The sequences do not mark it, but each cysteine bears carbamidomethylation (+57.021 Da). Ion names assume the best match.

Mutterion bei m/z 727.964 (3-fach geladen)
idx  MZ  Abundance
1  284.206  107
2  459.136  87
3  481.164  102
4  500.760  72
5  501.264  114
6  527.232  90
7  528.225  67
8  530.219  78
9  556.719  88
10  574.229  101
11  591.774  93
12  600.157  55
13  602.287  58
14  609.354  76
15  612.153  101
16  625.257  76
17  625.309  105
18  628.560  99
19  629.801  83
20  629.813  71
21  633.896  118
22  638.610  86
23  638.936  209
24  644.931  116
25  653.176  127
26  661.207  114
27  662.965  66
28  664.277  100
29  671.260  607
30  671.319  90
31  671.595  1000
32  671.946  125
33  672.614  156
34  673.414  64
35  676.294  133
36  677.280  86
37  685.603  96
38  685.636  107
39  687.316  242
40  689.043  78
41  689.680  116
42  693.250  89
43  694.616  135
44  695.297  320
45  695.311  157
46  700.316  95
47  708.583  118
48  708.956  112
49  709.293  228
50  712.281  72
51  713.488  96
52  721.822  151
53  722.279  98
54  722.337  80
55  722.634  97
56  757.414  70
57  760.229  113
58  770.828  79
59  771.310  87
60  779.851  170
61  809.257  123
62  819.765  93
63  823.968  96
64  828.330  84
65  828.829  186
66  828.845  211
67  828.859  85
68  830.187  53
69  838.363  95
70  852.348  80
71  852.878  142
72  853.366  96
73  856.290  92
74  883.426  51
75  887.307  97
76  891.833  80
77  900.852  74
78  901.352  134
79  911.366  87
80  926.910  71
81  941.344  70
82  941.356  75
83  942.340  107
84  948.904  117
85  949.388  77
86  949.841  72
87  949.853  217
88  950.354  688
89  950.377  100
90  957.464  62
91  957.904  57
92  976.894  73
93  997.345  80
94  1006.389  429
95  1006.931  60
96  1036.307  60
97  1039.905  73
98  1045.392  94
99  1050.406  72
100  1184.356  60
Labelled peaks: 671.595 = y15+++ M+1, 671.260 = y15+++, 1006.389 = y15++, 695.297 = p-H3PO4+++, 687.316 = y11++, 709.293 = y16+++ M+1, 721.822 = y12-H3PO4++, 901.352 = y14-H3PO4++ M+1, 809.257 = b6, 708.956 = y16+++, 722.279 = p-NH3+++, 856.290 = b13++, 527.232 = b4, 828.330 = y13++, 629.801 = y10++, 770.828 = y12++, 900.852 = y14-H3PO4++, 500.760 = y8++, 949.841 = y14++, 941.344 = y14-NH3++
First choice: GLLY[Phospho]DS[Phospho]DEEDEERPARK 99%
Modified residues: phosphorylation on Y4 and phosphorylation on S6
Calculated mass: 2180.8664 Da
Intensity explained: 33%
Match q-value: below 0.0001
From protein: DNA replication licensing factor MCM2 (MCM2, P49736)
Protein positions: 134-150
Precursor neutral mass: 2180.870 Da

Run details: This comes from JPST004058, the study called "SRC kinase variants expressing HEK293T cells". Species sampled: Homo sapiens. Experimental condition: strain: HEK293T; material: cell lysate; extract: TiO2 phosphopeptide enrichment. Digestion of the proteins employed trypsin.